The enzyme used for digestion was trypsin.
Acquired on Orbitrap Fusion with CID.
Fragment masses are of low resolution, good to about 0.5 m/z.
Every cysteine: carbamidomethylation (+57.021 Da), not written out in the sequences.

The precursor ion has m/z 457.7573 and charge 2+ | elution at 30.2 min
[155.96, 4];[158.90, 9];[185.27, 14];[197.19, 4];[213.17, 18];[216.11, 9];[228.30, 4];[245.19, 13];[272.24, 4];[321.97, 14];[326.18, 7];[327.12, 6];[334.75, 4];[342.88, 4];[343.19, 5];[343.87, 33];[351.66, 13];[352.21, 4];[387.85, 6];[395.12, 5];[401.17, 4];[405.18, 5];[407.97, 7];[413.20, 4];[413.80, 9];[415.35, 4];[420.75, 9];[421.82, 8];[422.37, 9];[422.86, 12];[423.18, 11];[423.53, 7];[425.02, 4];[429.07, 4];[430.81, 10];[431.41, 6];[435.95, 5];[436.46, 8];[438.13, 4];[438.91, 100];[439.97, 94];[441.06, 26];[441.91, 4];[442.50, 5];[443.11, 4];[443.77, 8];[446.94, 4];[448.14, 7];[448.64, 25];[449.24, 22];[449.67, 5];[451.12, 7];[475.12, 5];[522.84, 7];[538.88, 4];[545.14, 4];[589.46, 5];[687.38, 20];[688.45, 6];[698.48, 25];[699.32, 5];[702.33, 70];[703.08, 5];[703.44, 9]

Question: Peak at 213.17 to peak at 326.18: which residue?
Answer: Between the peaks lies a gap of 113.01, matching leucine or isoleucine (L/I), for which the residue mass is 113.08.

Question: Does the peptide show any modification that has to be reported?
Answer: Modifications to report: none.

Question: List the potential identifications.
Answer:
1) LVLNNEGR | probable, 95%

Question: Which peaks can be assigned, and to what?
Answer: 702.33: y6, 448.64: parent-18^2, 213.17: b2, 185.27: a2, 351.66: y6^2, 423.18: b4-17, 422.37: b4-18, 326.18: b3, 475.12: y4

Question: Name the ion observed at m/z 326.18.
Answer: The signal at m/z 326.18 corresponds to b3, namely the first 3 residues (LVL), charge 1+.

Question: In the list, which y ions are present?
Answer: y4 and y6.

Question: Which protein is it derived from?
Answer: At3g01660 (At3g01660, Q9SS89), residues 48 to 55 (other genes whose proteins hold it: 1).